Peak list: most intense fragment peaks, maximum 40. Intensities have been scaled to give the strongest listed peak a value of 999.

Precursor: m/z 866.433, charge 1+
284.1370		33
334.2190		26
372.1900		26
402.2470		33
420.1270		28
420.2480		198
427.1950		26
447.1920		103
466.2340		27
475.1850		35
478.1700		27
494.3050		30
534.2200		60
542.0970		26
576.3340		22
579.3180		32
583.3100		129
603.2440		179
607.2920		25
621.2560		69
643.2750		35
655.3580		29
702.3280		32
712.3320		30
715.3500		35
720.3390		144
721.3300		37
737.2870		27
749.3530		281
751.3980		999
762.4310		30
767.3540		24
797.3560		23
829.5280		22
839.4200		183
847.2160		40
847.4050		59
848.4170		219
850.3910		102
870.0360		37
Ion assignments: y_4-H2O (402.2470) | y_4 (420.2480) | b_4 (447.1920) | internal-YSSK (466.2340) | b_5 (534.2200) | y_5 (583.3100) | b_6-H2O (603.2440) | b_6 (621.2560) | b_7 (749.3530) | y_7 (751.3980) | prec-H2O (848.4170)
Peptide call: DPAYSSKV
Reliability: 99%
Also possible: nothing close
Modifications: none | Elemental formula: C38H59N9O14 | Bonds covered: 6 of 7 | From protein: Cell cycle and apoptosis regulator protein 2 (CCAR2, Q8N163) | Precursor neutral mass: 865.426 Da

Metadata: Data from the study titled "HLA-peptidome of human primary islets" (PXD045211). The sample was obtained from Homo sapiens. The sample: material: pancreatic islets; clinical group: non-diabetic donor; treatment: none (untreated); extract: HLA class I-bound peptides (W6/32 immunoprecipitation). Digestion protocol: none (no protease). Instrument = timsTOF SCP.